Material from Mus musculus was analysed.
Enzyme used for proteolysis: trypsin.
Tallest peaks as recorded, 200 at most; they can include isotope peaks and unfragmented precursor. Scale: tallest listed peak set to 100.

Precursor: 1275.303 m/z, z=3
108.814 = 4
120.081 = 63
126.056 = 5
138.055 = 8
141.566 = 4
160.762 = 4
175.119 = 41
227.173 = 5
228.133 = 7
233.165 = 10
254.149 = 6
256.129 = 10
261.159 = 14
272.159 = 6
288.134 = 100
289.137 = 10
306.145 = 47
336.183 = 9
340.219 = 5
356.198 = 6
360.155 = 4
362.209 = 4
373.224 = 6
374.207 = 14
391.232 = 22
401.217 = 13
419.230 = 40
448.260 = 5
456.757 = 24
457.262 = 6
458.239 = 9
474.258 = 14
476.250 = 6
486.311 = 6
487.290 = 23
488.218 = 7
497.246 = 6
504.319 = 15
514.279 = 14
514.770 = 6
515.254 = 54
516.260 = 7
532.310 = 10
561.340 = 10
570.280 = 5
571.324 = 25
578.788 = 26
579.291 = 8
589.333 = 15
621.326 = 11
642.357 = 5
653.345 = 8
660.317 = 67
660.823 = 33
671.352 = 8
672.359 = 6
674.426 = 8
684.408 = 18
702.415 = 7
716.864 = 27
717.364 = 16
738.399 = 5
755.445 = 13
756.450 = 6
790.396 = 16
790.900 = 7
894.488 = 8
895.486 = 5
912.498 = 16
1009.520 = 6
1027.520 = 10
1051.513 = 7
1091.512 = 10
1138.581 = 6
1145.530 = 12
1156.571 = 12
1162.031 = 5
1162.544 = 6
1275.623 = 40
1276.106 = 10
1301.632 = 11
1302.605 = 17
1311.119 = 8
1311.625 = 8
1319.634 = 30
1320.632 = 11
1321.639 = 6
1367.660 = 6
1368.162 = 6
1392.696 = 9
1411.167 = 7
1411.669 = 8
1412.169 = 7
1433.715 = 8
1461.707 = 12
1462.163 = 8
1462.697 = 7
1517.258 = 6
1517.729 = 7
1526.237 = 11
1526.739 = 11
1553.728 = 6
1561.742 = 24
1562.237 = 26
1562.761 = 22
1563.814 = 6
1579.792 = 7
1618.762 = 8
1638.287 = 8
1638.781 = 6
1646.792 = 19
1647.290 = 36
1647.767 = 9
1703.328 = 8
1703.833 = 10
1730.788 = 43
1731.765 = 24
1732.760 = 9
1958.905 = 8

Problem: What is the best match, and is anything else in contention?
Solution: GTFLLGLAETSLAGVANHLLDC[+47.9847]FIYEDQIRPQDR
Match confidence: probable

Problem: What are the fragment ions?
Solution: y1+ +R 175.119, y4+ +PQD 515.254, y5+ +R 671.352, y5++ 336.183, y7+ +QI 912.498, y7++ 456.757, y8+ +D 1027.520, y9+ +E 1156.571, y9++ 578.788, y10+ +Y 1319.634, y10++ 660.317, y11++ +I 716.864, y12+ +F 1579.792, y12++ 790.396, y13+ +C[+47.9847] 1730.788, y15+ +LD 1958.905, y18++ +NHL 1162.031, y22++ 1311.119, y23++ +L 1367.660, y24++ +S 1411.167, y25++ +T 1461.707, y26++ +E 1526.237, y27++ +A 1561.742, y29++ +GL 1646.792, y30++ +L 1703.328, b3+ +GTF 306.145, b4+ +L 419.230, b5+ +L 532.310, b6+ +G 589.333, b7+ +L 702.415, y4-H2O+ 497.246, y5-H2O+ 653.345, y7-H2O+ 894.488, y8-H2O+ 1009.520, y9-NH3++ 570.280, y10-H2O+ 1301.632, y10-NH3+ 1302.605, y26-NH3++ 1517.729, y29-NH3++ 1638.287, b3-H2O+ 288.134, b4-H2O+ 401.217, b6-H2O+ 571.324, b7-H2O+ 684.408, b8-H2O+ 755.445, a4+ 391.232, a5+ 504.319, a6+ 561.340, a7+ 674.426, int. LL 227.173, int. AGV 228.133, int. FL-CO 233.165, int. SLA-H2O 254.149, int. FL 261.159, int. SLA 272.159, int. TFL 362.209, imm. F 120.081, b3-H2O+ M+1 289.137, y7++ M+1 457.262, y4+ M+1 516.260, y9++ M+1 579.291, y10++ M+1 660.823, y5+ M+1 672.359, y11++ M+1 717.364, b8-H2O+ M+1 756.450, y12++ M+1 790.900, y7-H2O+ M+1 895.486, y22++ M+1 1311.625, y10+ M+1 1320.632, y10+ M+2 1321.639, y23++ M+1 1368.162, y24++ M+1 1411.669, y24++ M+2 1412.169, y26++ M+1 1526.739, y27++ M+1 1562.237, y29-NH3++ M+1 1638.781, y29++ M+1 1647.290, y30++ M+1 1703.833

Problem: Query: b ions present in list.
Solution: b3, b4, b5, b6 and b7.

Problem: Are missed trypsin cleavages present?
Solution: No missed cleavages.

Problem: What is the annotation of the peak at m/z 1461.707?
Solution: m/z 1461.707 = y25++; the last 25 residues (TSLAGVANHLLDCFIYEDQIRPQDR), charge 2+.